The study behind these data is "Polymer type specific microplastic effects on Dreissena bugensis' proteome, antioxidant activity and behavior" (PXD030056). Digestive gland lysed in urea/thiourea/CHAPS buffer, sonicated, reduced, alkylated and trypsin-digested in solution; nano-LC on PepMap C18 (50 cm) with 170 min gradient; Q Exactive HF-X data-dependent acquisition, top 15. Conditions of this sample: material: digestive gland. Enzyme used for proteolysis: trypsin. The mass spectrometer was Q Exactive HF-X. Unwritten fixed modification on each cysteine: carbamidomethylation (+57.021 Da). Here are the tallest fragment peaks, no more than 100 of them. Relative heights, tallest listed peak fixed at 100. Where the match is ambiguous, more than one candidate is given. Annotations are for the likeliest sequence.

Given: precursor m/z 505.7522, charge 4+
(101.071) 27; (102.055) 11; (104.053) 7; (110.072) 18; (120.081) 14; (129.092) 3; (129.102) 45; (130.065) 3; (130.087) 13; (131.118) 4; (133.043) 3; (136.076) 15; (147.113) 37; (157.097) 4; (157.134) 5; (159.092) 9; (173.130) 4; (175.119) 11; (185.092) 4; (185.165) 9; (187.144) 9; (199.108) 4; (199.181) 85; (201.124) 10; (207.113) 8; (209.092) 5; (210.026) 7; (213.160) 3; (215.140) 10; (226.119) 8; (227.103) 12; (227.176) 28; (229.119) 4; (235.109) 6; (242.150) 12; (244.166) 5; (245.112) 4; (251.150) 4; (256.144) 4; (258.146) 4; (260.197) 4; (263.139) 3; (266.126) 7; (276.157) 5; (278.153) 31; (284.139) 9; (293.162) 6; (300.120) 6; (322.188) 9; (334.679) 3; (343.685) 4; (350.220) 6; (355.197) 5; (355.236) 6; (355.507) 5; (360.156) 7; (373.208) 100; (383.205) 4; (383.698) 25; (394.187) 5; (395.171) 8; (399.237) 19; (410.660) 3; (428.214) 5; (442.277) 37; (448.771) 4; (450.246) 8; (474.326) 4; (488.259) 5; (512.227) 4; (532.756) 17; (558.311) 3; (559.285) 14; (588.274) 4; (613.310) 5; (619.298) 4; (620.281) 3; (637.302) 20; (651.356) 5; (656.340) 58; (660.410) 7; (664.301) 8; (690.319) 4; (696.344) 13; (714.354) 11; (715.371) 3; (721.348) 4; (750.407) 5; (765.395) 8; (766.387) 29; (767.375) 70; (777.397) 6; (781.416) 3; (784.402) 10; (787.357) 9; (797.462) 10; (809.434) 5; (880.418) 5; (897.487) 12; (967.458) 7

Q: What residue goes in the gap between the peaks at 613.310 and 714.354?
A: The gap is 101.044, which matches threonine (T), residue mass 101.048.

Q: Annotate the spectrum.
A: 101.071 (immonium Q) | 102.055 (immonium E) | 104.053 (immonium M) | 110.072 (immonium H) | 120.081 (immonium F) | 129.102 (y(1)-H2O) | 130.087 (y(1)-NH3) | 136.076 (immonium Y) | 147.113 (y(1)) | 157.134 (a(2)) | 278.153 (y(2)) | 300.120 (internal PSD) | 322.188 (b(3)) | 355.507 (y(9)(3+)) | 360.156 (internal PFD) | 383.205 (y(6)(2+)) | 428.214 (internal PSDK) | 450.246 (b(4)) | 532.756 (y(9)(2+)) | 588.274 (y(10)-H2O(2+)) | 613.310 (b(5)) | 619.298 (y(5)-H2O) | 620.281 (y(5)-NH3) | 637.302 (y(5)) | 696.344 (b(6)-H2O) | 714.354 (b(6)) | 765.395 (y(6)) | 809.434 (b(7)-H2O) | 880.418 (y(7)) | 967.458 (y(8))

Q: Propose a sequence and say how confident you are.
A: ALHQYTLEPSDKPFDMK
Certainty: 99%

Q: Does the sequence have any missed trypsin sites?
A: No, none.